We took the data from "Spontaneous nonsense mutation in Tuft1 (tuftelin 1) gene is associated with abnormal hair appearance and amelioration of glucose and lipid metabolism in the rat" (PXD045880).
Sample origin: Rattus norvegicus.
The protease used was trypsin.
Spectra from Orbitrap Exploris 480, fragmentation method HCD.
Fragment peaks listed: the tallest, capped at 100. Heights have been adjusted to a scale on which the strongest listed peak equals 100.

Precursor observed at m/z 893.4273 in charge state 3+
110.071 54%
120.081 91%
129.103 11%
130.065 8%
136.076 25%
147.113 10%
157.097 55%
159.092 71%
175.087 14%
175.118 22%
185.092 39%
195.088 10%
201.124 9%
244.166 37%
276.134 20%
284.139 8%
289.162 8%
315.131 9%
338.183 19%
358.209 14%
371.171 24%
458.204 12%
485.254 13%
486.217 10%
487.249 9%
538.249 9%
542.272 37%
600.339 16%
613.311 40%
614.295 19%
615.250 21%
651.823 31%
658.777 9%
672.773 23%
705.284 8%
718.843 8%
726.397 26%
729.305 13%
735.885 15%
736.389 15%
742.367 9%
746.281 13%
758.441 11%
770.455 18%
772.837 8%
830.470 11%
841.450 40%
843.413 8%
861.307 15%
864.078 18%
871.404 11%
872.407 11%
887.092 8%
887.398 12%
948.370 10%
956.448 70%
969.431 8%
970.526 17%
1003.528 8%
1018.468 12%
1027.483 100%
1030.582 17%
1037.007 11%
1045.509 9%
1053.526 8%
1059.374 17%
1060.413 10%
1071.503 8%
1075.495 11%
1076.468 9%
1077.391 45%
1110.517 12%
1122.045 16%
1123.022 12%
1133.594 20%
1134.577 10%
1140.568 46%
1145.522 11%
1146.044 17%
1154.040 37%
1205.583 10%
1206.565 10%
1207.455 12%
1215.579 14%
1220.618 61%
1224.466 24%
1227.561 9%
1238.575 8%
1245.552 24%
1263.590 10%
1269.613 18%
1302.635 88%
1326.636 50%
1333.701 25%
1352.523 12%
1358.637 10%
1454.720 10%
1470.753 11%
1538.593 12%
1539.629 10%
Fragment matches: 175.118 [y1], 758.441 [y6], 1003.528 [y8], 1205.583 [y10], 1302.635 [y11], 651.823 [y11++], 485.254 [b4], 613.311 [b5], 742.367 [b6], 871.404 [b7], 1018.468 [b8], 1075.495 [b9], 538.249 [b9++], 1245.552 [b11-H2O], 1358.637 [b12-H2O], 1123.022 [b20-NH3++], 542.272 [internal-YHLQ], 110.071 [immonium H], 120.081 [immonium F], 136.076 [immonium Y], 872.407 [b7 13C]
Candidate: AYHLQEEFGSTLPSDNMLLDLER
Reliability: very strong
Next best: none found
Mods: none
Theoretical neutral mass: 2677.2694 Da
Bonds covered: 11 of 22
From protein: Mitoguardin 2 (Miga2, A6JTY1)
Residues: 244-266
Protein's organism: Rattus norvegicus
Precursor neutral mass: 2677.260 Da
Stretches of unproven order: A1-L4, S10-L12, S14-D15, N16-M17, L18-E22